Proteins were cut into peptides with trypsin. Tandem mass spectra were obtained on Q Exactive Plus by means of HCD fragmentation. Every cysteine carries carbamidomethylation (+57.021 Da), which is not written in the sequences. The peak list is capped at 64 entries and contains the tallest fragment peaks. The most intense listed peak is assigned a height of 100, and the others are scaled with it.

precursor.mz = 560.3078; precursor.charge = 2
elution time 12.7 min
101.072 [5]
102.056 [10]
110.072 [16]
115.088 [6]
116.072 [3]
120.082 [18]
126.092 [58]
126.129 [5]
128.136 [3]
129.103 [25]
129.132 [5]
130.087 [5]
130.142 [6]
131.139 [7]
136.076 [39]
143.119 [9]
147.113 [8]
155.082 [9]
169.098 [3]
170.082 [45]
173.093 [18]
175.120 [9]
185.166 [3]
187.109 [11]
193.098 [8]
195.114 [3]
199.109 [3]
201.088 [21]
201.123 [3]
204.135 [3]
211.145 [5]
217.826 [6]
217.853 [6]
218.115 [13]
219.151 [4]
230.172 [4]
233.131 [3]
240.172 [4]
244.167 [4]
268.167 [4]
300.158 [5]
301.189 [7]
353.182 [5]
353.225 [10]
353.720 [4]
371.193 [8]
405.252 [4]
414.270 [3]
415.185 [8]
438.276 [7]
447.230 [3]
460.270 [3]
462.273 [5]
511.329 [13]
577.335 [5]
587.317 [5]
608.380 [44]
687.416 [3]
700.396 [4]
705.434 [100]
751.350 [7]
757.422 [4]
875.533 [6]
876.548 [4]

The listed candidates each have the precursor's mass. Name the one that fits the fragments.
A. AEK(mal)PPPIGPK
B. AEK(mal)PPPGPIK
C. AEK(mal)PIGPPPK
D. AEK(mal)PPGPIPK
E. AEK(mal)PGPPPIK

It's A: AEK(mal)PPPIGPK.

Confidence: 99%
Annotated peaks:
* 102.056 = immonium E
* 129.103 = y1-H2O
* 130.087 = y1-NH3
* 147.113 = y1
* 173.093 = a2
* 201.088 = b2
* 244.167 = y2
* 268.167 = int. PIG
* 301.189 = y3
* 353.225 = y7 2+
* 353.720 = y7 2+ M+1
* 405.252 = int. PPPI
* 414.270 = y4
* 415.185 = b3
* 460.270 = y8 2+
* 462.273 = int. PPPIG
* 511.329 = y5
* 608.380 = y6
* 705.434 = y7